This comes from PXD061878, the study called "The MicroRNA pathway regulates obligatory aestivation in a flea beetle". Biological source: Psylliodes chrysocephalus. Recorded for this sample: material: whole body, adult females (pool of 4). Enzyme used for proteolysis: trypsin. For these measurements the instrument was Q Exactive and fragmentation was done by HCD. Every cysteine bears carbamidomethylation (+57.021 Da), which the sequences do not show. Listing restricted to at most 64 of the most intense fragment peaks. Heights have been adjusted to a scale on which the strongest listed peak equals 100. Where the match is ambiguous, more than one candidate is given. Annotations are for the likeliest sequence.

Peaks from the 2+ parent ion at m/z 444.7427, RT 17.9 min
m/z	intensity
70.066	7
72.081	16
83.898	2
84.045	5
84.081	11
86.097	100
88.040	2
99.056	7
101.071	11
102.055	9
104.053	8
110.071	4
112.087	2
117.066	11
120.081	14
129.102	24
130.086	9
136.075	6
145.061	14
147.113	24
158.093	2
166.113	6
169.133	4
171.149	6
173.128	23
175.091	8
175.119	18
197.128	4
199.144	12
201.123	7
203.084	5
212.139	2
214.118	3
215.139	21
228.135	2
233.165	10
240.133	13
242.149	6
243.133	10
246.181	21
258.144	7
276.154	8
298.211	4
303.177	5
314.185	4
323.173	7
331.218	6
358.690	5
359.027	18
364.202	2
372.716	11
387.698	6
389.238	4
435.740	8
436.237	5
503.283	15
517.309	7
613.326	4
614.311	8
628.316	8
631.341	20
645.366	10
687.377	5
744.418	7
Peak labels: 84.045 imm(E-H2O) | 84.081 imm(K-NH3) | 86.097 imm(L/I) | 101.071 imm(Q) | 102.055 imm(E) | 117.066 a2 | 129.102 y1-H2O | 130.086 y1-NH3 | 145.061 b2 | 147.113 y1 | 173.128 SL-CO internal | 201.123 SL internal | 215.139 LE-CO internal | 228.135 NL internal | 240.133 b3-H2O | 242.149 LQ internal | 243.133 LE internal | 258.144 b3 | 276.154 y2 | 364.202 y6-NH3^2+ | 372.716 y6^2+ | 389.238 y3 | 435.740 parent-H2O^2+ | 436.237 parent-NH3^2+ | 503.283 y4 | 613.326 b6 | 614.311 y5-NH3 | 631.341 y5 | 744.418 y6
Peptide: GSLQNLEK
Reliability: secure, 99%
PTMs: none
Calculated mass: 887.4712 Da
Explained intensity: 61%
Source protein: V-type proton ATPase subunit C (PSYICH_LOCUS14409, A0A9P0D8M1)
Organism: Psylliodes chrysocephalus
Measured neutral mass: 887.471 Da